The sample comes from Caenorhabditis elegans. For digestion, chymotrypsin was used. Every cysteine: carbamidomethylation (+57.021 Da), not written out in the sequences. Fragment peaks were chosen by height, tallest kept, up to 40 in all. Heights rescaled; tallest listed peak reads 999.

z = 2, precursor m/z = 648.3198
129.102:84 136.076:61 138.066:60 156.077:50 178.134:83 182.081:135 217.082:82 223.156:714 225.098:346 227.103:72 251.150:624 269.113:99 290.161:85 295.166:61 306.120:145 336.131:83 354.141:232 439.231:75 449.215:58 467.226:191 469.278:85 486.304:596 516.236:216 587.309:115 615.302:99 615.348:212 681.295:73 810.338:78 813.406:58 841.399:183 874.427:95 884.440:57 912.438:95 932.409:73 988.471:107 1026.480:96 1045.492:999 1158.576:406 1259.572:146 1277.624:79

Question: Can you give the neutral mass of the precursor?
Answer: 1294.625 Da, the result of (m/z minus 1.00728) times 2.

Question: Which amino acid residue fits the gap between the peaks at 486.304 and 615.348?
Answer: The gap is 129.044, which matches glutamate (E), residue mass 129.043.

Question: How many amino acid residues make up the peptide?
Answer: Residues: 12.

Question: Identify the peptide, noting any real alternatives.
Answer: HLGNGSDEPRTL
Confidence: secure

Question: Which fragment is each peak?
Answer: a2 = 223.16, int. EP = 227.10, b2 = 251.15, b3-H2O = 290.16, y4-NH3 = 469.28, y4 = 486.30, y5 = 615.35, b7 = 681.30, b8 = 810.34, y8 = 874.43, y9 = 988.47, y10 = 1045.49, y11 = 1158.58

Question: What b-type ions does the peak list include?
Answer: b2, b7 and b8.

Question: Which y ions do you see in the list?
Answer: y4, y5, y8, y9, y10 and y11.